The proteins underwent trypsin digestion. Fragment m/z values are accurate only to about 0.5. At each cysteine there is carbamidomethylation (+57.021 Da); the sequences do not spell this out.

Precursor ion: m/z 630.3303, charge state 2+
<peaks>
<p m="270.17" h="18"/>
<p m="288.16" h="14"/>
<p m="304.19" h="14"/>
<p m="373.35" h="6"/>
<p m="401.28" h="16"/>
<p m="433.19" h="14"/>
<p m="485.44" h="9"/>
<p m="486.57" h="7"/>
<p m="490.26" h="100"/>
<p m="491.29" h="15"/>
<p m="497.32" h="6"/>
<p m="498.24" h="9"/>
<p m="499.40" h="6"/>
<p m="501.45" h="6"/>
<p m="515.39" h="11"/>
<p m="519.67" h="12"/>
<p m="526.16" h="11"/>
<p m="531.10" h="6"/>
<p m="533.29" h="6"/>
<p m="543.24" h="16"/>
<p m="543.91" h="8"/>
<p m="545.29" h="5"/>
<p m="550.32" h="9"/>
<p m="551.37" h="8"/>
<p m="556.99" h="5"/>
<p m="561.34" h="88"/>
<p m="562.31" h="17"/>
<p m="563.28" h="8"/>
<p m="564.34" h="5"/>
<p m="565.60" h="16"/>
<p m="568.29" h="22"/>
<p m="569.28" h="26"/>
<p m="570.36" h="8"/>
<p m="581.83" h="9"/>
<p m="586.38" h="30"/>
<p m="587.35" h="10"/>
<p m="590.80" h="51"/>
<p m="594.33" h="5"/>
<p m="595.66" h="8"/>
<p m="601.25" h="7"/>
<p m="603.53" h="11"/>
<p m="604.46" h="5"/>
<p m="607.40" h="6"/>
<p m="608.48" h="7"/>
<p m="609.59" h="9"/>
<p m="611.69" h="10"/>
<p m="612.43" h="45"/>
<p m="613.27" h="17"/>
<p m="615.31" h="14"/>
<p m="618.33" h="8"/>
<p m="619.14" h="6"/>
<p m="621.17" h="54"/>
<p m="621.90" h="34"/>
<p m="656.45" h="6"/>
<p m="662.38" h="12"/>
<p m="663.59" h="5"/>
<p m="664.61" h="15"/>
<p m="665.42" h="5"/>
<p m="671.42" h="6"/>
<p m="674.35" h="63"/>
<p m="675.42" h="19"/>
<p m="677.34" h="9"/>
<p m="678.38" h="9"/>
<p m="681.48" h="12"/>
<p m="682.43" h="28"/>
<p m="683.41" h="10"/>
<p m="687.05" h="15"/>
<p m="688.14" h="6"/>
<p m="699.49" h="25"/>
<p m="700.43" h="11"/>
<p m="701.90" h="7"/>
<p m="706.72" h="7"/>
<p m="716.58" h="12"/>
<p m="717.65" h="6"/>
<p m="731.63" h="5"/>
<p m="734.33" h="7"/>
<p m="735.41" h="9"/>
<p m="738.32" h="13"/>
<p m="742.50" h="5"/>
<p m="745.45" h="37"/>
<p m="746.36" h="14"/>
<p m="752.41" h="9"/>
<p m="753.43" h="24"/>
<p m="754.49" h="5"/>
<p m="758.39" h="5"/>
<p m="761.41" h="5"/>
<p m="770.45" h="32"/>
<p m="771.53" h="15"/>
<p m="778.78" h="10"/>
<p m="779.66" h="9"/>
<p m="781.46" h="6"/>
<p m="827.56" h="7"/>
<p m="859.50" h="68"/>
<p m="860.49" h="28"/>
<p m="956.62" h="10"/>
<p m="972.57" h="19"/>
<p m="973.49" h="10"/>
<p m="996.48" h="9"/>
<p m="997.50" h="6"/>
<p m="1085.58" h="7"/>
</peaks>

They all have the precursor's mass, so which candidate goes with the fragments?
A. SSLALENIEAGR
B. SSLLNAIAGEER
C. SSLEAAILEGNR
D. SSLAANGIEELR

B, namely SSLLNAIAGEER. Matched b and y ions by option: 8 for A, 20 for B, 6 for C and 9 for D.

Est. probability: 99%
Fragment assignments: 270.17 b3-H2O, 288.16 b3, 304.19 y2, 401.28 b4, 433.19 y3, 490.26 y4, 491.29 y4 iso1, 497.32 b5-H2O, 498.24 b5-NH3, 515.39 b5, 561.34 y5, 562.31 y5 iso1, 568.29 b6-H2O, 586.38 b6, 587.35 b6 iso1, 621.17 p-H2O²⁺, 656.45 y6-H2O, 671.42 a7, 674.35 y6, 675.42 y6 iso1, 681.48 b7-H2O, 682.43 b7-NH3, 683.41 b7-NH3 iso1, 699.49 b7, 700.43 b7 iso1, 742.50 a8, 745.45 y7, 746.36 y7 iso1, 752.41 b8-H2O, 753.43 b8-NH3, 754.49 b8-NH3 iso1, 770.45 b8, 771.53 b8 iso1, 827.56 b9, 859.50 y8, 860.49 y8 iso1, 956.62 b10, 972.57 y9, 973.49 y9 iso1